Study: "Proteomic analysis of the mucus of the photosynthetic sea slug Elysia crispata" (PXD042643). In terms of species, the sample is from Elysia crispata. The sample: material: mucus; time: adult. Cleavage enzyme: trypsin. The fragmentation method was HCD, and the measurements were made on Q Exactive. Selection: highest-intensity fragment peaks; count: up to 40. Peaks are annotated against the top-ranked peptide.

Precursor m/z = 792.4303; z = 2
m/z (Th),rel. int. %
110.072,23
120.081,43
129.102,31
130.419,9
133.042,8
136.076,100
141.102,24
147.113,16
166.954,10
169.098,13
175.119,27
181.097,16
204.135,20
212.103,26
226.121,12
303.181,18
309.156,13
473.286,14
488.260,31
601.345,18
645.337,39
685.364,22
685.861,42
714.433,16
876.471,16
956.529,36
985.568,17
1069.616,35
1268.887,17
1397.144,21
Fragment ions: 175.119 y1; 303.181 y2; 473.286 y4; 601.345 y5; 714.433 y6; 956.529 y8; 1069.616 y9
Sequences that fit:
1. EGSQLLNQIQAVQR | 99%
Mods: none
Molecular formula: C66H114N22O23
Share of listed intensity explained: 22%
Backbone bonds with an ion: 7 of 13
Precursor neutral mass: 1582.846 Da